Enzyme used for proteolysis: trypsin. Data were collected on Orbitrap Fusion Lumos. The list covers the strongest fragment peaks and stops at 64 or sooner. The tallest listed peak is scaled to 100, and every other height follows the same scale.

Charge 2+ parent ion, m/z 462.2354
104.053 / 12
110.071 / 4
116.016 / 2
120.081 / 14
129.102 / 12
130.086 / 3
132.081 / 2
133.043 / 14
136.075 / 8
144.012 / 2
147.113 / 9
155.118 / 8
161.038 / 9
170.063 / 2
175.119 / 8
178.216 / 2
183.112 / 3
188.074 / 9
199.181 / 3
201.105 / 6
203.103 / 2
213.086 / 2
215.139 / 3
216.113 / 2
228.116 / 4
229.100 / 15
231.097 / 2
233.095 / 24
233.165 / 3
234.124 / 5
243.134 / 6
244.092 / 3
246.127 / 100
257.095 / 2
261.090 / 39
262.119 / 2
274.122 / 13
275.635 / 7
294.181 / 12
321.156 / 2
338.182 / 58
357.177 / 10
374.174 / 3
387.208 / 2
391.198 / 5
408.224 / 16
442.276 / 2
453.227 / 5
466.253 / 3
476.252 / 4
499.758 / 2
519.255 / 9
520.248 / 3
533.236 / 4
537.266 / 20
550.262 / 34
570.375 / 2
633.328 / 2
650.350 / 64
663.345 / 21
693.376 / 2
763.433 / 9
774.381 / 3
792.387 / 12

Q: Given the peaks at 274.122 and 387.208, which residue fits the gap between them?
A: That is a gap of 113.086, so it matches leucine or isoleucine (L/I) (residue mass 113.084).

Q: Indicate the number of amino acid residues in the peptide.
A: Peptide length = 7 residues.

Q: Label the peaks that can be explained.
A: imm. F at 120.08 | y1-H2O at 129.10 | y1-NH3 at 130.09 | a1 at 133.04 | y1 at 147.11 | internal IE-CO at 215.14 | internal NF-CO at 234.12 | internal IE at 243.13 | internal EN at 244.09 | a2 at 246.13 | internal NF at 262.12 | b2 at 274.12 | y2 at 294.18 | internal IEN at 357.18 | b3 at 387.21 | y3-NH3 at 391.20 | y3 at 408.22 | prec-H2O^2 at 453.23 | y4-H2O at 519.26 | y4 at 537.27 | y5-NH3 at 633.33 | y5 at 650.35 | y6 at 763.43

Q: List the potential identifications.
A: C(+57.02)IIENFK (prob. 99%)